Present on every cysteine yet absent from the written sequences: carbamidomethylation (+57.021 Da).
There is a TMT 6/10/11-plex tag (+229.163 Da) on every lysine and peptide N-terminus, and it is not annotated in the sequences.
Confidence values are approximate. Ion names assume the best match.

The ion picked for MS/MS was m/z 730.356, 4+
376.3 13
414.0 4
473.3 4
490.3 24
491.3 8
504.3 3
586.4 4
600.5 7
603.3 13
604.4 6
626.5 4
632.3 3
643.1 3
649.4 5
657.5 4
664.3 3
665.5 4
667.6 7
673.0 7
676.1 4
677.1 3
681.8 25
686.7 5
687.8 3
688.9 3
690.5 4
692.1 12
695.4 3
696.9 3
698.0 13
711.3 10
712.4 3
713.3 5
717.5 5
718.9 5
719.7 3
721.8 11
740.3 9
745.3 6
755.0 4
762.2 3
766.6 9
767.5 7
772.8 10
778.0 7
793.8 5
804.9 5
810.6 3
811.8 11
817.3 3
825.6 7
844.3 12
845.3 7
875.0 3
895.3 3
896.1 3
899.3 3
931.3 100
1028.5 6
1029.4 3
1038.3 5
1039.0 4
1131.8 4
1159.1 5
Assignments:
- 376.3: y1 +K
- 490.3: y2 +N
- 603.3: y3 +L
- 766.6: y4 +Y
- 811.8: y12++
- 745.3: b5
- 844.3: b6 +V
- 698.0: b11++
- 692.1: b12-H3PO4++
- 491.3: y2 M+1
- 604.4: y3 M+1
- 845.3: b6 M+1
Top candidate: VGEETVGDNS[+79.9663]PSSVVEEQYLNK - 0.85
Elemental formula: C116[13C]8H199N28[15N]2O48P; Monoisotopic mass: 2917.4000 Da; Bonds covered: 8 of 21; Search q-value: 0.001; Protein match: Transcription factor TFIIIB component B'' homolog (BDP1, A6H8Y1); Protein positions: 1772-1793; Taxon: Homo sapiens; Measured neutral mass: 2917.395 Da

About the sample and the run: Origin (species): Homo sapiens. Sample conditions: strain: HEK293T; material: cells; extract: phosphopeptide enrichment (Fe-NTA); fraction: 4. The sample was digested using trypsin. Instrument: Orbitrap Fusion Lumos; fragmentation: CID. Fragment masses are of low resolution, good to about 0.5 m/z.